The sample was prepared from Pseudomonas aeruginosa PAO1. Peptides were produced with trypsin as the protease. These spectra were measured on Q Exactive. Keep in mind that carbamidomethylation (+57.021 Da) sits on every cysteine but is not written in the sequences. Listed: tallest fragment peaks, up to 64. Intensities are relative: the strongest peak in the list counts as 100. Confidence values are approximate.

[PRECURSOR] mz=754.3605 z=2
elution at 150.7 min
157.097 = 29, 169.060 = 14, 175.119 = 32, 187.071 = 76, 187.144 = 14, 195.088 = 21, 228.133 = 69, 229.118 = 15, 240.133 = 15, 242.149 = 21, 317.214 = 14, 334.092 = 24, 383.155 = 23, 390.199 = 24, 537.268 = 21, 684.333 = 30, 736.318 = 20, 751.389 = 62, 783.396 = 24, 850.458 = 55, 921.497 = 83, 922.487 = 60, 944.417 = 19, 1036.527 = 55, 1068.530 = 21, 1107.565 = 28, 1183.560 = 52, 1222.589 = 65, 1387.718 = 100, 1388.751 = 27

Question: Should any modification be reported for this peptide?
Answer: No modification to report.

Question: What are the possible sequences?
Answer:
  EGVDADAVNAFMLR, probability 99%

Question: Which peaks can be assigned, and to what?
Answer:
internal-GV: 157.097
b2-H2O+: 169.060
y1+: 175.119
b2+: 187.071
b4-H2O+: 383.155
y6+: 751.389
y7+: 850.458
y8+: 921.497
y9+: 1036.527
y10+: 1107.565
y11+: 1222.589

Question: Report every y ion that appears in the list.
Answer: y1, y6, y7, y8, y9, y10 and y11.

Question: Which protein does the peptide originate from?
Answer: DUF469 domain-containing protein (PA3046, Q9HZG2), residues 31 to 44.